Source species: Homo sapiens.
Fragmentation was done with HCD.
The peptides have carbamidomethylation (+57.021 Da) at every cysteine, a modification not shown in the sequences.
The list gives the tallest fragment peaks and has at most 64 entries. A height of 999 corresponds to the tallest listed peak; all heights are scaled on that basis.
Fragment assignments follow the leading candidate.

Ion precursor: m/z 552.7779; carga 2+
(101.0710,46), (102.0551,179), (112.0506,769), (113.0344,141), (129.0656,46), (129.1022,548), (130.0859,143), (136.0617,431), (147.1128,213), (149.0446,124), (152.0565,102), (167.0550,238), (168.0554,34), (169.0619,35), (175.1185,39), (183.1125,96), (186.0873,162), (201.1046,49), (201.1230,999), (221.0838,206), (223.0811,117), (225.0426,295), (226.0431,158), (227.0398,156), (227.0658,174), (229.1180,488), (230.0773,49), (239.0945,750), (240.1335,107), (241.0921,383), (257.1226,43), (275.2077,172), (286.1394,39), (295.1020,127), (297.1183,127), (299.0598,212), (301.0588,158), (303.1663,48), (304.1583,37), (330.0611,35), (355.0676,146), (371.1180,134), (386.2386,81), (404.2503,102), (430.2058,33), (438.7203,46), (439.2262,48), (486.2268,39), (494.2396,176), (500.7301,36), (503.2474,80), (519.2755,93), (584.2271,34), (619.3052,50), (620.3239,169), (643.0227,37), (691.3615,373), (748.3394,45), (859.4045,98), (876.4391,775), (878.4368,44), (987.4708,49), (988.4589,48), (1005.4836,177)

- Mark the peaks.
  101.07 [immonium Q]; 102.06 [immonium E]; 129.10 [y1-H2O]; 130.09 [y1-NH3]; 147.11 [y1]; 201.12 [a2]; 229.12 [b2]; 257.12 [int GQA]; 275.21 [y2]; 286.14 [b3]; 386.24 [y3-H2O]; 404.25 [y3]; 438.72 [y8^2]; 439.23 [y8^2+i]; 494.24 [y9-H2O^2]; 503.25 [y9^2]; 519.28 [y4]; 620.32 [y5]; 691.36 [y6]; 876.44 [y8]; 987.47 [y9-H2O]; 988.46 [y9-NH3]; 1005.48 [y9]

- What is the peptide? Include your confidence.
  VEGQATDEKK
Conf.: 99%
Other candidates: none

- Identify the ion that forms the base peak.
  m/z 201.1230 represents a2, namely the first 2 residues (VE), charge 1+, minus CO.

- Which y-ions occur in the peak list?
  y1, y2, y3, y4, y5, y6, y8 and y9.